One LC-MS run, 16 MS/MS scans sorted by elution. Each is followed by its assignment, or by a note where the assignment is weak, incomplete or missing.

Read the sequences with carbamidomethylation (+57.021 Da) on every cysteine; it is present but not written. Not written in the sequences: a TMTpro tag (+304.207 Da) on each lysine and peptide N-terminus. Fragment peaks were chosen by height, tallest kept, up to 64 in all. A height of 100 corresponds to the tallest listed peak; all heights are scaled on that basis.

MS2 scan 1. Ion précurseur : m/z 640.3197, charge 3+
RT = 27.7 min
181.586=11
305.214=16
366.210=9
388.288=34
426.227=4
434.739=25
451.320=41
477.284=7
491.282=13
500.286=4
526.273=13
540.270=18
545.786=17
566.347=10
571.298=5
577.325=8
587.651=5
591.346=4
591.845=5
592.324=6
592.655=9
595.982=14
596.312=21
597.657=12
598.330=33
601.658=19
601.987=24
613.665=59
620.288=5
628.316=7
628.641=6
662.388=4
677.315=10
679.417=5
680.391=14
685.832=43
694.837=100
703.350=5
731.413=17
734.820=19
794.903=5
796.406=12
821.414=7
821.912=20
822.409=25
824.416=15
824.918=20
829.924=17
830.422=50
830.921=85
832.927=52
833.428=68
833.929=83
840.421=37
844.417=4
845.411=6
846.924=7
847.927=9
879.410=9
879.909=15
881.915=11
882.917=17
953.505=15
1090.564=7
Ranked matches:
  SRNS[Phospho]HICNDK (75%)
  S[Phospho]RNSHICNDK (20%)
Peak assignments (top candidate):
305.214 → intact tag
366.210 → b4-98^2+
434.739 → b5-98^2+
451.320 → y1
491.282 → b6-98^2+
540.270 → b6^2+
545.786 → y6^2+
566.347 → y2
571.298 → b7-98^2+
620.288 → b7^2+
628.316 → b8-98^2+
662.388 → b3
680.391 → y3
685.832 → b9-98^2+
731.413 → b4-98
734.820 → b9^2+
822.409 → y4-18
840.421 → y4
953.505 → y5
1090.564 → y6

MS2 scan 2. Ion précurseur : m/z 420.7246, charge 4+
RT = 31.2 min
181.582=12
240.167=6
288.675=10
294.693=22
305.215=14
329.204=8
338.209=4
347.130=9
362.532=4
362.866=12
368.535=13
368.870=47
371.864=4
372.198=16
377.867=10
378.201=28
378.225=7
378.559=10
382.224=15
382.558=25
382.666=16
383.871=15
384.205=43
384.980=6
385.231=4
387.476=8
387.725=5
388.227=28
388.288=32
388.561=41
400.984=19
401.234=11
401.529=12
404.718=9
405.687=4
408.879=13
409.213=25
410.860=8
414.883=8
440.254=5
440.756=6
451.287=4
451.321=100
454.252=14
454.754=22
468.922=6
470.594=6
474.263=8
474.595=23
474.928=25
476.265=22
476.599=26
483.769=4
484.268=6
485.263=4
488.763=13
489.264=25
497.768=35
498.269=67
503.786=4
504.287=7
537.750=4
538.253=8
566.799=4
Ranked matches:
  RDYS[Phospho]VSHK (90%)
Backbone bonds with an ion: 4 of 7; Order taken from the database: R1-D2, Y3-V5
Peak assignments:
288.675 → b2^2+
294.693 → y2^2+
305.215 → intact tag
329.204 → y3-18^2+
338.209 → y3^2+
404.718 → b4-98^2+
451.321 → y1
454.252 → b5-98^2+
497.768 → b6-98^2+
503.786 → y6-98^2+
537.750 → b6-18^2+
538.253 → b6-17^2+

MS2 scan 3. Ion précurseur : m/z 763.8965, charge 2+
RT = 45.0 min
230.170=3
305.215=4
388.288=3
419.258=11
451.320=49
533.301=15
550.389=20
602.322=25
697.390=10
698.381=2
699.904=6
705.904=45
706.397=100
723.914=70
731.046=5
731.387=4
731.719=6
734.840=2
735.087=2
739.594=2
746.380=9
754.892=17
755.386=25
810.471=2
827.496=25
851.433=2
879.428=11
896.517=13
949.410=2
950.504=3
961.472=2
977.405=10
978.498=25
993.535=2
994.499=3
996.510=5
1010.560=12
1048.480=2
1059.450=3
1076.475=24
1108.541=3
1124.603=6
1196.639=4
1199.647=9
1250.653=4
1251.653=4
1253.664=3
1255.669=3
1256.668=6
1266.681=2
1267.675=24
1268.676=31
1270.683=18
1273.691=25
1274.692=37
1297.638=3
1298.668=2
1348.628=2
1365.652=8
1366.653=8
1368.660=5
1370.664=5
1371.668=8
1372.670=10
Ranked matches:
  NNS[Phospho]NYVK (99%)
Backbone bonds with an ion: 5 of 6; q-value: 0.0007; Order taken from the database: N4-Y5
Peak assignments:
305.215 → intact tag
419.258 → b1
451.320 → y1
533.301 → b2
550.389 → y2
602.322 → b3-98
754.892 → prec-18^2+
755.386 → prec-17^2+
810.471 → y4-17
827.496 → y4
879.428 → b5-98
896.517 → y5-98
949.410 → a5
977.405 → b5
978.498 → b6-98
994.499 → y5
1010.560 → y6-98
1048.480 → a6
1059.450 → b6-17
1076.475 → b6
1108.541 → y6

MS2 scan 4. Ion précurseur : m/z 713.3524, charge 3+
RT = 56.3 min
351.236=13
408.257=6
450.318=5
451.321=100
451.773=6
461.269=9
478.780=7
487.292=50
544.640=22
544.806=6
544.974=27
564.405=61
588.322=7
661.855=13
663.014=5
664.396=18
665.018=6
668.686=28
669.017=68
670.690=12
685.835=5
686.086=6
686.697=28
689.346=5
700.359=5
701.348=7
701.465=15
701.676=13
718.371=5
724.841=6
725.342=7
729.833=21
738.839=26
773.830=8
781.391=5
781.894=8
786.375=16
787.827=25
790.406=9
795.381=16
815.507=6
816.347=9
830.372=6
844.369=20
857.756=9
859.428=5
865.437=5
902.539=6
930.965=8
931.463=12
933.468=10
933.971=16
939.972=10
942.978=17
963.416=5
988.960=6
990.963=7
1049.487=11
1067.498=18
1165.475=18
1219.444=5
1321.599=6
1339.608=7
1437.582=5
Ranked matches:
  S[Phospho]SQEFSDASNHIK (55%)
  SS[Phospho]QEFSDASNHIK (40%)
Peak assignments (top candidate):
351.236 → y3^2+
408.257 → y4^2+
451.321 → y1
451.773 → y5^2+
461.269 → b2-98
478.780 → y6-17^2+
487.292 → y6^2+
544.806 → y7^2+
564.405 → y2
588.322 → y8^2+
661.855 → y9^2+
701.465 → y3
718.371 → b4-98
738.839 → b11-98^2+
781.894 → y11-17^2+
787.827 → b11^2+
790.406 → y11^2+
795.381 → b12-98^2+
815.507 → y4
816.347 → b4
844.369 → b12^2+
865.437 → b5-98
902.539 → y5
963.416 → b5
1067.498 → b7-98
1165.475 → b7
1339.608 → b10-98
1437.582 → b10

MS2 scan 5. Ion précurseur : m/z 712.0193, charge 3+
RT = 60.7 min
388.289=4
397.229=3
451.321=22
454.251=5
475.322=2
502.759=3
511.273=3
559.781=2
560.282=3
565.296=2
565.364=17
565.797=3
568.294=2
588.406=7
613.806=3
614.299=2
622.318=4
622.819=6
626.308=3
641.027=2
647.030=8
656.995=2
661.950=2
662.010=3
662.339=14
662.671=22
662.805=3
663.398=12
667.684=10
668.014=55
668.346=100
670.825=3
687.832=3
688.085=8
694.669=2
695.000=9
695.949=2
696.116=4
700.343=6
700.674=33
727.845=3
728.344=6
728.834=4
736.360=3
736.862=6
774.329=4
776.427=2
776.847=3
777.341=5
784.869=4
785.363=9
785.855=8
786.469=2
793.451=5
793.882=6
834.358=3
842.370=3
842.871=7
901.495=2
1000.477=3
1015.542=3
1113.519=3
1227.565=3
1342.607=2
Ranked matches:
  GLIS[Phospho]EDNNNNNNK (99%)
Backbone bonds with an ion: 8 of 12; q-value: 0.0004; Order taken from the database: G1-L2, S4-D6
Peak assignments:
397.229 → y4^2+
451.321 → y1
454.251 → y5^2+
475.322 → b2
502.759 → y6-17^2+
511.273 → y6^2+
559.781 → y7-17^2+
560.282 → y7-17^2+ isotope
565.364 → y2
568.294 → y7^2+
588.406 → b3
776.427 → y4-17
786.469 → b5-98
793.451 → y4
901.495 → b6-98
1015.542 → b7-98
1113.519 → b7
1227.565 → b8

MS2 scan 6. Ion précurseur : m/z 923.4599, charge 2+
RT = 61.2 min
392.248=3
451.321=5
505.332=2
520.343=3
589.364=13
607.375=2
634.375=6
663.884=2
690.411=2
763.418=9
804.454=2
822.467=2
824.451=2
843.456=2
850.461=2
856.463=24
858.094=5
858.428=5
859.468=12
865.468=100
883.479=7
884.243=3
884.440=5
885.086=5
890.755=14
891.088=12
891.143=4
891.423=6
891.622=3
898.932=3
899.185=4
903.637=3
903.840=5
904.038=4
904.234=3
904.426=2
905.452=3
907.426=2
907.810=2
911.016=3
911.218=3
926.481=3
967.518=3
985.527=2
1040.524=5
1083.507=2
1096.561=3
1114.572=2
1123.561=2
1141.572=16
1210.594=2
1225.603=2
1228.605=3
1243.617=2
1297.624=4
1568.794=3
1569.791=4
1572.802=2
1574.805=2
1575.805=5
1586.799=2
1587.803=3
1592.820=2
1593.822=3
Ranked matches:
  SIEEYNTSS[Phospho]K (95%)
Backbone bonds with an ion: 9 of 9; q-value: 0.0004; Order taken from the database: none
Peak assignments:
392.248 → b1
451.321 → y1
505.332 → b2
520.343 → y2-98
607.375 → y3-98
634.375 → b3
763.418 → b4
822.467 → y5-98
926.481 → b5
985.527 → y6-98
1040.524 → b6
1083.507 → y6
1114.572 → y7-98
1123.561 → b7-18
1141.572 → b7
1210.594 → b8-18
1228.605 → b8
1243.617 → y8-98
1297.624 → b9-98

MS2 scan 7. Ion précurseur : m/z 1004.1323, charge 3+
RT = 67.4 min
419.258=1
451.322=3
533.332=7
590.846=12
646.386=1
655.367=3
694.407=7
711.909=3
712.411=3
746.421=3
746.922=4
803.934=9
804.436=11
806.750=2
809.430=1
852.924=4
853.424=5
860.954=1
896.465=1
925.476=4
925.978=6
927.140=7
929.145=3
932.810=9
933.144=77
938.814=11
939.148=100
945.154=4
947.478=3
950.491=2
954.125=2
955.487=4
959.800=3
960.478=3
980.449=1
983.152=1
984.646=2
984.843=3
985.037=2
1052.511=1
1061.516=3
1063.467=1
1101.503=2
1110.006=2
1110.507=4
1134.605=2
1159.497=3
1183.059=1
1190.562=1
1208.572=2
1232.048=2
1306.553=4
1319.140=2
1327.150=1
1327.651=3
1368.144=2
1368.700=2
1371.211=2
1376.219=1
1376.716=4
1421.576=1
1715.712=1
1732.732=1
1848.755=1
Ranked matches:
  NVKDDELS[Phospho]DNES[Phospho]SDNEK (95%)
  NVKDDELS[Phospho]DNESS[Phospho]DNEK (5%)
Backbone bonds with an ion: 12 of 16; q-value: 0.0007; Order taken from the database: V2-D4, N10-E11, N15-E16
Peak assignments (top candidate):
419.258 → b1
451.322 → y1
533.332 → b4^2+
590.846 → b5^2+
655.367 → b6^2+
694.407 → y3
711.909 → b7^2+
712.411 → b7^2+ isotope
746.421 → b8-98^2+
746.922 → b8-98^2+ isotope
803.934 → b9-98^2+
804.436 → b9-98^2+ isotope
809.430 → y4
852.924 → b9^2+
853.424 → b9^2+ isotope
860.954 → b10-98^2+
896.465 → y5
925.476 → b11-98^2+
925.978 → b11-98^2+ isotope
1063.467 → y6
1110.006 → b14-98^2+
1110.507 → b14-98^2+ isotope
1208.572 → y8-98
1306.553 → y8
1421.576 → y9
1732.732 → y12-98

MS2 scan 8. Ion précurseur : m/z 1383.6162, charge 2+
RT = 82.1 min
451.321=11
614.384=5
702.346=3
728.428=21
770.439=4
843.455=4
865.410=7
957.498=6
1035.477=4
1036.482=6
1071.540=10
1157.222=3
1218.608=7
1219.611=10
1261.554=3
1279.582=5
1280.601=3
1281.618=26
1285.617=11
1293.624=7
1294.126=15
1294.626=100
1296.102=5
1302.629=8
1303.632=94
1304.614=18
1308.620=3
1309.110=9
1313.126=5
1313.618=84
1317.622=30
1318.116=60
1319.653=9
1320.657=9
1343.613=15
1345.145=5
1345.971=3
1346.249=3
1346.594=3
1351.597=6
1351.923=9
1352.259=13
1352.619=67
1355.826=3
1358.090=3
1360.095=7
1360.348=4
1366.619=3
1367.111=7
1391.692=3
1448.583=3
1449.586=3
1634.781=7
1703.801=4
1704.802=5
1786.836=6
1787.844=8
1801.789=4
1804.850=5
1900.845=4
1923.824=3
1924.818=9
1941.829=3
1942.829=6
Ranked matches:
  M[Oxidation]YSYTS[Phospho]NEATFNNDNYK (50%)
  M[Oxidation]YSYT[Phospho]SNEATFNNDNYK (40%)
Peak assignments (top candidate):
451.321 → y1
614.384 → y2
702.346 → b3
728.428 → y3
843.455 → y4
865.410 → b4
957.498 → y5
1035.477 → b6-98
1071.540 → y6
1218.608 → y7
1219.611 → y7 isotope
1302.629 → y8-17
1319.653 → y8
1320.657 → y8 isotope

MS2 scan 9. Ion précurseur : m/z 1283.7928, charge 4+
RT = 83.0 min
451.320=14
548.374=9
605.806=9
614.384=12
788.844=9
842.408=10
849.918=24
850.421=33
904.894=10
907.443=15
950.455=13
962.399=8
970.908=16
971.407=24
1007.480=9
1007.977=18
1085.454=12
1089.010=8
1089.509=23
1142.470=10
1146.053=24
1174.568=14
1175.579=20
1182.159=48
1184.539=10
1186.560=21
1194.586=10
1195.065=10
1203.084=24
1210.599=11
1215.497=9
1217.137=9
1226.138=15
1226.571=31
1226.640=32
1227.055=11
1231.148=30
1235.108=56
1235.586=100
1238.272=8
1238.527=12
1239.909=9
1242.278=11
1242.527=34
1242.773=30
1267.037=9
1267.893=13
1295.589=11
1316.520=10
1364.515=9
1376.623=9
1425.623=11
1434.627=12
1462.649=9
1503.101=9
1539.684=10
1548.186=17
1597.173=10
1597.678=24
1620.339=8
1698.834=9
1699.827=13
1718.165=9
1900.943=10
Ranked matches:
  GDHNNNNNYNNSYDNNNYS[Phospho]DDIYNSNPYLDDTNHEYK (70%)
  GDHNNNNNYNNSYDNNNY[Phospho]SDDIYNSNPYLDDTNHEYK (15%)
  another sequence or form (15%)
Peak assignments (top candidate):
451.320 → y1
605.806 → y7^2+
614.384 → y2
842.408 → b5
849.918 → y11^2+
850.421 → y11^2+ isotope
950.455 → y13^2+
962.399 → b14-17^2+
970.908 → b14^2+
971.407 → b14^2+ isotope
1007.480 → y14^2+
1007.977 → y14^2+ isotope
1089.010 → y15^2+
1184.539 → b8
1210.599 → y7
1364.515 → b20^2+
1376.623 → y20-98^2+
1425.623 → y20^2+
1698.834 → y11
1699.827 → y11 isotope

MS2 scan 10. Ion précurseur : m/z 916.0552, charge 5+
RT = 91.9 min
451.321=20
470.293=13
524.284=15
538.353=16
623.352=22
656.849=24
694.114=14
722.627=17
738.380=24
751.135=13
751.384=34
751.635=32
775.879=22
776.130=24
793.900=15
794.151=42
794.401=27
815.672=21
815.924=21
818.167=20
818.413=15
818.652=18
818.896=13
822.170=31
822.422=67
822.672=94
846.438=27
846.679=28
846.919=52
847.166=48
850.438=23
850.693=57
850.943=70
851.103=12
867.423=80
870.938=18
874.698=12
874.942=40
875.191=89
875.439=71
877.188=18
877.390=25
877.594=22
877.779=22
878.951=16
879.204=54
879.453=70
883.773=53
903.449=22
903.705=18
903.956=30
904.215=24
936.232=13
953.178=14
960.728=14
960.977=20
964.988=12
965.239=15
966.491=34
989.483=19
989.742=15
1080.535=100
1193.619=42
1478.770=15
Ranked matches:
  KSDEEDNES[Phospho]VKHENHVNDGNLLNVEDVYSVR (85%)
  another sequence or form (15%)
Backbone bonds with an ion: 10 of 30; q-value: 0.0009; Order taken from the database: K1-D3, E4-D6, N7-H15, V16-L21, Y28-R31
Peak assignments:
470.293 → b3^2+
524.284 → y4
623.352 → y5
656.849 → b6^2+
738.380 → y6
867.423 → y7
903.449 → y16^2+
903.956 → y16^2+ isotope
966.491 → y8
1080.535 → y9
1193.619 → y10

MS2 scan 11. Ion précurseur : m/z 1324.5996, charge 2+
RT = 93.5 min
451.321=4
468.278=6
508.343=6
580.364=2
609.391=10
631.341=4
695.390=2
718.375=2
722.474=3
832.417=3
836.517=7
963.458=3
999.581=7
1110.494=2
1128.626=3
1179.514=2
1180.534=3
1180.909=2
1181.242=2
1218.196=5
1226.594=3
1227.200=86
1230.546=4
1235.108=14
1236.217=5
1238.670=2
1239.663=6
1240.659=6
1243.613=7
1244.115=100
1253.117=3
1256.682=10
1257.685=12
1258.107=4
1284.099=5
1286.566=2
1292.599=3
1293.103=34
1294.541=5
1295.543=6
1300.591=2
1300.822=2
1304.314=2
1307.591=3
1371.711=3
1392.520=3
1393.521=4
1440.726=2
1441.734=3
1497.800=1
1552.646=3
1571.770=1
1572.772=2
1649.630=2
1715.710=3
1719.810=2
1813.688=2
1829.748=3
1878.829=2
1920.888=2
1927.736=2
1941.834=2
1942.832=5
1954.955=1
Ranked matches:
  YYSNMM[Oxidation]S[Phospho]DQEYNITGK (65%)
  YYSNM[Oxidation]MS[Phospho]DQEYNITGK (35%)
Peak assignments (top candidate):
451.321 → y1
468.278 → b1
508.343 → y2
609.391 → y3
631.341 → b2
718.375 → b3
722.474 → y4
832.417 → b4
836.517 → y5
963.458 → b5
999.581 → y6
1110.494 → b6
1128.626 → y7
1179.514 → b7-98
1238.670 → y8-18
1239.663 → y8-17
1240.659 → y8-17 isotope
1256.682 → y8
1257.685 → y8 isotope
1292.599 → prec-64^2+
1294.541 → b8-98
1295.543 → b8-98 isotope
1371.711 → y9
1392.520 → b8
1393.521 → b8 isotope
1440.726 → y10-98
1441.734 → y10-98 isotope
1649.630 → b10
1941.834 → b13-98

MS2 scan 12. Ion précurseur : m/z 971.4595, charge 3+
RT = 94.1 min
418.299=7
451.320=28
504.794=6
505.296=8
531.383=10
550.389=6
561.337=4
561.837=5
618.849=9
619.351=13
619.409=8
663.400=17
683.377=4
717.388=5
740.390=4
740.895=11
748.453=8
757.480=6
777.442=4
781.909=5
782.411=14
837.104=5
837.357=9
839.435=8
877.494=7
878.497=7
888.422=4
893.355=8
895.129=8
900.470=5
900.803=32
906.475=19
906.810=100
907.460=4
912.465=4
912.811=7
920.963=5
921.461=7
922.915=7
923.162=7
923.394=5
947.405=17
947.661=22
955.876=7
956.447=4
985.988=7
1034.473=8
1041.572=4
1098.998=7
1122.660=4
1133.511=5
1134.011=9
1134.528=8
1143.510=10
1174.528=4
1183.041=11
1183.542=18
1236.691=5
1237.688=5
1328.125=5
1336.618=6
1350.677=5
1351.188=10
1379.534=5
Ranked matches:
  ILPEHNIDQDT[Phospho]NYEES[Phospho]VK (90%)
  ILPEHNIDQDTNY[Phospho]EES[Phospho]VK (5%)
Backbone bonds with an ion: 10 of 17; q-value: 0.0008; Order taken from the database: P3-E4, H5-N6, Q9-D10, T11-E15
Peak assignments (top candidate):
418.299 → b1
451.320 → y1
504.794 → b6^2+
531.383 → b2
550.389 → y2
561.337 → b7^2+
561.837 → b7^2+ isotope
618.849 → b8^2+
619.351 → b8^2+ isotope
619.409 → y3-98
717.388 → y3
740.390 → b10^2+
748.453 → y4-98
757.480 → b4
781.909 → b11-98^2+
877.494 → y5-98
878.497 → y5-98 isotope
1236.691 → b8
1237.688 → b8 isotope

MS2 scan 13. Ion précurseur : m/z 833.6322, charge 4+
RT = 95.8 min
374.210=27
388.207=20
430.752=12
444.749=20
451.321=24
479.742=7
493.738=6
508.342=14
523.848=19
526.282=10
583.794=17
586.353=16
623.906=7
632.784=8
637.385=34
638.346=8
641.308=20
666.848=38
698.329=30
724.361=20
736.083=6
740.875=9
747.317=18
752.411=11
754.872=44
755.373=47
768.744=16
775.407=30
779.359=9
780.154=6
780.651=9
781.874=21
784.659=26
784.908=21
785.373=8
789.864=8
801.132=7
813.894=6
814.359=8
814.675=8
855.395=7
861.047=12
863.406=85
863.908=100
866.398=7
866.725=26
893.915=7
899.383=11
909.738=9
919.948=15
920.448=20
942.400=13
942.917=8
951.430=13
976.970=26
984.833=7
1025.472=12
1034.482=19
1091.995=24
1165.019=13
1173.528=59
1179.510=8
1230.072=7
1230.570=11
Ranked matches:
  TYS[Phospho]HIYDDNIYDDNRYFDEGK (55%)
  T[Phospho]YSHIYDDNIYDDNRYFDEGK (45%)
Peak assignments (top candidate):
388.207 → b4-98^2+
444.749 → b5-98^2+
451.321 → y1
493.738 → b5^2+
508.342 → y2
526.282 → b6-98^2+
583.794 → b7-98^2+
632.784 → b7^2+
637.385 → y3
638.346 → b3-98
641.308 → b8-98^2+
666.848 → y8^2+
698.329 → b9-98^2+
724.361 → y9^2+
747.317 → b9^2+
752.411 → y4
754.872 → b10-98^2+
755.373 → b10-98^2+ isotope
775.407 → b4-98
781.874 → y10^2+
863.406 → y11^2+
863.908 → y11^2+ isotope
893.915 → b12-98^2+
919.948 → y12^2+
920.448 → y12^2+ isotope
951.430 → b13-98^2+
976.970 → y13^2+
1025.472 → y14-18^2+
1034.482 → y14^2+
1091.995 → y15^2+
1165.019 → y16-17^2+
1173.528 → y16^2+
1230.072 → y17^2+
1230.570 → y17^2+ isotope

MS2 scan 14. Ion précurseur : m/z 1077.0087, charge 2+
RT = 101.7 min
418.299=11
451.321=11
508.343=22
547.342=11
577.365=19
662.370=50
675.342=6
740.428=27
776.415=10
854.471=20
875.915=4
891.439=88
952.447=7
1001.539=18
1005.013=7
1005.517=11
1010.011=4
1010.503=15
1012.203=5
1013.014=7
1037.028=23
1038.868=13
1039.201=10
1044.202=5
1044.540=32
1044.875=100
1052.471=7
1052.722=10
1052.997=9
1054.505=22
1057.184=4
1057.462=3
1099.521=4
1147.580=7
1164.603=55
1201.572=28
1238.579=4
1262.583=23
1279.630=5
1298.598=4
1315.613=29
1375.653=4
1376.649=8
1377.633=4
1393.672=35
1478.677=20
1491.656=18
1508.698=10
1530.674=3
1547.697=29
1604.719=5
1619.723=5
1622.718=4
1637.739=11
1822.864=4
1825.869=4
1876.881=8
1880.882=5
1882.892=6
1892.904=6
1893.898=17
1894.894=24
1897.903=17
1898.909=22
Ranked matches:
  LEDNDYFNYS[Phospho]GK (99%)
Backbone bonds with an ion: 11 of 11; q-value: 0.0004; Order taken from the database: none
Peak assignments:
418.299 → b1
451.321 → y1
508.343 → y2
547.342 → b2
577.365 → y3-98
662.370 → b3
675.342 → y3
740.428 → y4-98
776.415 → b4
854.471 → y5-98
891.439 → b5
952.447 → y5
1001.539 → y6-98
1054.505 → b6
1099.521 → y6
1164.603 → y7-98
1201.572 → b7
1262.583 → y7
1279.630 → y8-98
1298.598 → b8-17
1315.613 → b8
1393.672 → y9-98
1478.677 → b9
1491.656 → y9
1508.698 → y10-98
1547.697 → b10-98
1604.719 → b11-98
1637.739 → y11-98

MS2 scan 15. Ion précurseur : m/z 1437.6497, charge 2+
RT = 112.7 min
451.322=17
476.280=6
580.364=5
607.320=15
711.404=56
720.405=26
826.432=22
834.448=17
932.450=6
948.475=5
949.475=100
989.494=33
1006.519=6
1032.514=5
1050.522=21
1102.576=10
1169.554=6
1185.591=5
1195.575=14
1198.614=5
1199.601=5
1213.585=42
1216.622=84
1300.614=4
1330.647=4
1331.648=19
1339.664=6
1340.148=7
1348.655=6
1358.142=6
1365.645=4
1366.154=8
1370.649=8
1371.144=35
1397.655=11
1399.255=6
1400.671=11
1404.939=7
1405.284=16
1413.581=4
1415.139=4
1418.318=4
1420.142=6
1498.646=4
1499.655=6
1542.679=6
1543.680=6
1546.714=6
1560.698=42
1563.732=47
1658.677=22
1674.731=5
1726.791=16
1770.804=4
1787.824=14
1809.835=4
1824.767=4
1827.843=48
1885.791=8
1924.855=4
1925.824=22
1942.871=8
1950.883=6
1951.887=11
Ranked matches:
  GNMINDTYYS[Phospho]DNIYDMEK (99%)
Backbone bonds with an ion: 16 of 17; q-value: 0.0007; Order taken from the database: G1-N2
Peak assignments:
451.322 → y1
476.280 → b2
580.364 → y2
607.320 → b3
711.404 → y3
720.405 → b4
826.432 → y4
834.448 → b5
932.450 → b6-17
949.475 → b6
989.494 → y5
1032.514 → b7-18
1050.522 → b7
1102.576 → y6
1185.591 → a8
1195.575 → b8-18
1198.614 → y7-18
1199.601 → y7-17
1213.585 → b8
1216.622 → y7
1331.648 → y8
1400.671 → y9-98
1498.646 → y9
1499.655 → y9 isotope
1560.698 → b11-98
1563.732 → y10-98
1658.677 → b11
1674.731 → b12-98
1726.791 → y11-98
1787.824 → b13-98
1824.767 → y11
1827.843 → y12-98
1885.791 → b13
1925.824 → y12
1942.871 → y13-98
1950.883 → b14-98
1951.887 → b14-98 isotope

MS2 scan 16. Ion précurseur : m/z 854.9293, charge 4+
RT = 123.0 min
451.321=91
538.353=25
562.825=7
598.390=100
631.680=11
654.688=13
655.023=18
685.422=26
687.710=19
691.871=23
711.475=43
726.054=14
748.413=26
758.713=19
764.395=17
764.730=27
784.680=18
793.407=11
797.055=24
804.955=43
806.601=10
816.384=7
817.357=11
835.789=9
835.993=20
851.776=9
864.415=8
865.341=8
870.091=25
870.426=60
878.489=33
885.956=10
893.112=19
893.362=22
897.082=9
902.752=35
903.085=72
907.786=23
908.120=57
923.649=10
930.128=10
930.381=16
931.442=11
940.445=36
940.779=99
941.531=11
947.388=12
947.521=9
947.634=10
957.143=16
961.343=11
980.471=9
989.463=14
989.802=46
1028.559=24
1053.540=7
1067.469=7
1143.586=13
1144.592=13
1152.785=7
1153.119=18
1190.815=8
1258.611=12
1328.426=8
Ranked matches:
  EEKEEEIIFHS[Phospho]VDDSDDLFK (99%)
Backbone bonds with an ion: 14 of 19; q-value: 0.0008; Order taken from the database: E1-E4, S11-V12
Peak assignments:
451.321 → y1
562.825 → b4^2+
598.390 → y2
631.680 → b10^3+
691.871 → b6^2+
711.475 → y3
748.413 → b7^2+
758.713 → b13^3+
797.055 → b14^3+
804.955 → b8^2+
864.415 → b16^3+
878.489 → b9^2+
902.752 → b17^3+
903.085 → b17^3+ isotope
940.445 → b18^3+
940.779 → b18^3+ isotope
941.531 → y5
989.463 → b19^3+
989.802 → b19^3+ isotope
1028.559 → y6
1143.586 → y7
1144.592 → y7 isotope
1258.611 → y8

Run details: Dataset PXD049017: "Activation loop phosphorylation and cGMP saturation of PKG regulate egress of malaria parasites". Sample source (organism): Plasmodium falciparum 3D7. Sample conditions: strain: 3D7; material: schizonts; treatment: compound 2 for 2 h then washout for 15 min; extract: phosphopeptides (SMOAC TiO2 and Fe-NTA), high pH reversed-phase fraction; tmt mix: PKG-GFP control, pkg T695A and pkg T695E lines (rapamycin treated), 3 biological x 2 technical replicates; fraction: 4. Digestion protease: trypsin. Acquired on Orbitrap Eclipse with CID.